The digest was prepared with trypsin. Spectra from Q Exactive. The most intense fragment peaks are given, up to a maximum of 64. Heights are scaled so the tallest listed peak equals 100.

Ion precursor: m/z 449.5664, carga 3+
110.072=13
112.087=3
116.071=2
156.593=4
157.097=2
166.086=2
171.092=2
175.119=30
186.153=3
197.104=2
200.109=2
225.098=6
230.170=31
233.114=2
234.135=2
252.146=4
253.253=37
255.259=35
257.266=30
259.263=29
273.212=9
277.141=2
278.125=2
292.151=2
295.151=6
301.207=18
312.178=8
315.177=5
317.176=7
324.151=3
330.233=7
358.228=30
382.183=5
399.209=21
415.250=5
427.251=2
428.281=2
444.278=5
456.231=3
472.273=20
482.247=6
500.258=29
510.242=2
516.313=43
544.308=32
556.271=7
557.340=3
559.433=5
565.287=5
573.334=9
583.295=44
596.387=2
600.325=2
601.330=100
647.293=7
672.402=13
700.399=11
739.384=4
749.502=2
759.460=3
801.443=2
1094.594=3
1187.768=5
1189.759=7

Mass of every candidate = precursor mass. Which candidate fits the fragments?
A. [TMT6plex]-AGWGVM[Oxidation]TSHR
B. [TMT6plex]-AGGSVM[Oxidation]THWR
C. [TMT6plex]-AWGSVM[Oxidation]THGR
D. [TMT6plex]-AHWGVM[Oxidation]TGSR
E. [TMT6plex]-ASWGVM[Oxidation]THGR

A

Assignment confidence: secure, 99%
Peak identities: b4 (601.330), y5-CH4SO (583.295), a3 (516.313), b3 (544.308), cleaved tag (230.170), b2 (358.228), y1 (175.119), y4 (500.258), y3 (399.209), b1 (301.207), a5 (672.402), imm H (110.072), b5 (700.399), a1 (273.212), a4 (573.334), y2 (312.178), y5 (647.293), a2 (330.233), y4-H2O (482.247), y2-NH3 (295.151), int SH (225.098), y3-NH3 (382.183), y7-CH4SO (739.384), y2++ (156.593), y5++ (324.151), imm R-NH3 (112.087), int GV (157.097), int SH-CO (197.104), y5-CH4SO++ (292.151), y3++ (200.109)